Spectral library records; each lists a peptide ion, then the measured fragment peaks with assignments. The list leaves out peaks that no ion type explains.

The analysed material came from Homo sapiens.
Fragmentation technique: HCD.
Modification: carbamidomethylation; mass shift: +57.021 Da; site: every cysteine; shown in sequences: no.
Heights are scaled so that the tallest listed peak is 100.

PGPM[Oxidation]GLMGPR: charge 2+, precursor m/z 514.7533
86.097 33 L/I immonium
127.087 32 a2
155.081 40 b2
175.119 23 y1
255.144 10 y2-NH3
312.168 9 y3-NH3
329.192 30 y3
405.718 40 y8-CH4SO++
434.228 14 y9-CH4SO++
437.717 100 y8++
460.234 27 y4
466.229 27 y9++
482.756 33 p-CH4SO++
573.319 11 y5
630.339 86 y6
713.375 21 y7-CH4SO
777.374 30 y7
810.427 20 y8-CH4SO
867.451 41 y9-CH4SO
874.422 13 y8
931.450 30 y9
Confidence in the match: very strong, 99%